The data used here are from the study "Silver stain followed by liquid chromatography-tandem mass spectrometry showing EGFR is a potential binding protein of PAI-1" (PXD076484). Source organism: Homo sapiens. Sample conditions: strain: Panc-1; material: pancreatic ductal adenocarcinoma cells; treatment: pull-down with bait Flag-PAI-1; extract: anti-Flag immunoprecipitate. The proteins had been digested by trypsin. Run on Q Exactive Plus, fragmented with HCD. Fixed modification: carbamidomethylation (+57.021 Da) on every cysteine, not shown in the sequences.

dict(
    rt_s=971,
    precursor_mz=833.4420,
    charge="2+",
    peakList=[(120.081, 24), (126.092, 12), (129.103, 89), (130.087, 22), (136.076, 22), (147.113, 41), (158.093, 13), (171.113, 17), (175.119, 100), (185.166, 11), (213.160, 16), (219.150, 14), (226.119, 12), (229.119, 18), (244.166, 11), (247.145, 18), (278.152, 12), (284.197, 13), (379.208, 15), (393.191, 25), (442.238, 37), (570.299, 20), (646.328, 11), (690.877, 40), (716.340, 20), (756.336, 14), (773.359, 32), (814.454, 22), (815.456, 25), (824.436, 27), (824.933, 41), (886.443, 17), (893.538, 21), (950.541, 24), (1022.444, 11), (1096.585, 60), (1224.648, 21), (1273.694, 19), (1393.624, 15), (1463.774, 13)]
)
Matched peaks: {"a2": 129.103, "y1-NH3": 158.093, "int LG": 171.113, "y1": 175.119, "int QP": 226.119, "int LLG": 284.197, "y3": 393.191, "b4": 442.238, "b5": 570.299, "y12++": 690.877, "y6": 716.340, "y7-NH3": 756.336, "y7": 773.359, "parent-H2O++": 824.436, "parent-NH3++": 824.933, "y8": 886.443, "b8": 893.538, "b9": 950.541, "y10": 1096.585, "y11": 1224.648, "b12": 1273.694}
Leading candidate: VGERQPLLGPPESMR [secure, 99%]
Modifications: none; Molecular formula: C71H120N22O22S; Calculated mass: 1664.8668 Da; Mass error: +1.6 ppm; Bond coverage: 8 of 14; Measured neutral mass: 1664.869 Da; Stretches of unproven order: V1-E3, P6-L7, P10-E12, S13-M14